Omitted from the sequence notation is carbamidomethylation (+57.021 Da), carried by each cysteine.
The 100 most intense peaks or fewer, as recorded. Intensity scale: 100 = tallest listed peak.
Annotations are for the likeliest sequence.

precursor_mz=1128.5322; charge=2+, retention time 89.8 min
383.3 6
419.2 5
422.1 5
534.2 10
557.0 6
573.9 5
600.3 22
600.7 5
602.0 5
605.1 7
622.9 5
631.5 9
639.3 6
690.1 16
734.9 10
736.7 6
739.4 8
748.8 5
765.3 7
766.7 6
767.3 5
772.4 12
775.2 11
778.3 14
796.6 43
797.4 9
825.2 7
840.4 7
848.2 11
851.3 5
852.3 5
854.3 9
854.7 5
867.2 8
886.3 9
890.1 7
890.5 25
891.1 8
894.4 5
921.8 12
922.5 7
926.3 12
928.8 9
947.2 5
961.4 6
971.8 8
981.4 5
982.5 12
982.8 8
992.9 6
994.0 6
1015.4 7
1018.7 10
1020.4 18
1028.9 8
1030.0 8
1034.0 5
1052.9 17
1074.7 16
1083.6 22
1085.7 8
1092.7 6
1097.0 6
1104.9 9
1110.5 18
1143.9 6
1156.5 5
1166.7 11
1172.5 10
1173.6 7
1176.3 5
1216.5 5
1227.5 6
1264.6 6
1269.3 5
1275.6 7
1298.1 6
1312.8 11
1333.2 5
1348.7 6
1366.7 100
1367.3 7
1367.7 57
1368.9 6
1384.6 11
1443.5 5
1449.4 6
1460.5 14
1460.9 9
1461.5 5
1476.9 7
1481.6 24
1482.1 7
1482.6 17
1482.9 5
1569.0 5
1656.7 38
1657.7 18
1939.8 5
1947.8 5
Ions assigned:
| m/z | ion |
|---|---|
| 600.3 | y6 |
| 796.6 | y8 +PV |
| 982.5 | y10 +GE |
| 1083.6 | y11 +T |
| 1366.7 | y13 +PW |
| 1481.6 | y14 +D |
| 926.3 | y17²⁺ +EQL |
| 534.2 | b5 |
| 775.2 | b7 +QL |
| 890.5 | b8 +D |
| 1460.5 | b13 |
| 1656.7 | b15 +PV |
| 1939.8 | b18 +PDA |
| 778.3 | y8-H2O |
| 1348.7 | y13-H2O |
| 1156.5 | b10-NH3 |
| 1443.5 | b13-NH3 |
| 797.4 | y8 iso1 |
| 1657.7 | b15 iso1 |
Peptide candidates:
1. STESEQLDPWTGEPVPDAVAK (0.99)
Elemental formula: C98H150N24O37
Share of listed intensity explained: 37%
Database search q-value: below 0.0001
Protein: Plastid lipid-associated protein/fibrillin conserved domain-containing protein (AB1Y20_016048, A0AB34K4S4)
Measured neutral mass: 2255.050 Da
Order taken from the database: S1-S4, Q6-L7, P9-W10, G12-E13, P14-V15, P16-A18, V19-K21

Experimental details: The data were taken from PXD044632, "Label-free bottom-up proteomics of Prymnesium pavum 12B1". The origin of the sample is Prymnesium parvum. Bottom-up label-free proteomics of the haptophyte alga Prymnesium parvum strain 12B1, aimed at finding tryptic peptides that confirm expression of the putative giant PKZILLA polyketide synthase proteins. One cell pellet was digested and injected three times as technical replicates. Sample details: strain: 12B1; material: lyophilized cell pellet; extract: tryptic peptides (urea/SDS lysate). Proteins were proteolysed with trypsin. These are CID spectra acquired on Orbitrap Fusion. The fragment scans are low resolution (about ±0.5 m/z).